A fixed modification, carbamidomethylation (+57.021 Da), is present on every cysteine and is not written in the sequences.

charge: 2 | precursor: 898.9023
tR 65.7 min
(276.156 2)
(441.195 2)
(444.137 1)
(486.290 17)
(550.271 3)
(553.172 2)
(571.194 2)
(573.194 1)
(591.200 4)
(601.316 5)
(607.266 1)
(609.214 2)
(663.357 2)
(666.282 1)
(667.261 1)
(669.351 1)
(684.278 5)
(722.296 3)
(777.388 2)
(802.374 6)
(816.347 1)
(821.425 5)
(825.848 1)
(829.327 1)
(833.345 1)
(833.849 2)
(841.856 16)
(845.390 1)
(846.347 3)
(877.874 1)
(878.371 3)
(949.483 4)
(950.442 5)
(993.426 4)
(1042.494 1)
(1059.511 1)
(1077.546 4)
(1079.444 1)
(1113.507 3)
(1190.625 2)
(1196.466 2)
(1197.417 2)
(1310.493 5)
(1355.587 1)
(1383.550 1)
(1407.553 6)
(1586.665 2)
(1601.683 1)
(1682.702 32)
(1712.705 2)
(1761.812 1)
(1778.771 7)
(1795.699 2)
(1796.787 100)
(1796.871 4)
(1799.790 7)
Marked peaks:
ion	m/z
y(2) +EK	276.156
y(4) +PL	486.290
y(5) +D	601.316
y(8) +FSD	950.442
y(9) +Y	1113.507
y(11) +QN	1355.587
y(14) +PDD	1682.702
y(14)++	841.856
b(4)	441.195
b(7) +QNY	846.347
b(8) +F	993.426
b(11) +SDD	1310.493
b(12) +P	1407.553
y(14)-NH3++	833.345
b(6)-NH3	666.282
b(7)-NH3	829.327
y(14)-NH3++ iso1	833.849
Proposed peptides:
1. IPDDQNYFSDDPLEK selected as M+1 - strong, 90%
Modified residues: none
Elemental formula: C79H114N18O30
Calculated monoisotopic mass: 1794.7948 Da
Backbone bonds with an ion: 9 of 14
Precursor neutral mass: 1795.790 Da (M+1 peak)
Residues the ladder does not order: P2-D4, Q5-N6, S9-D10, E14-K15

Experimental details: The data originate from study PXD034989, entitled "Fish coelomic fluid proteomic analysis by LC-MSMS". Digestion: trypsin. The instrument in this experiment was timsTOF Pro.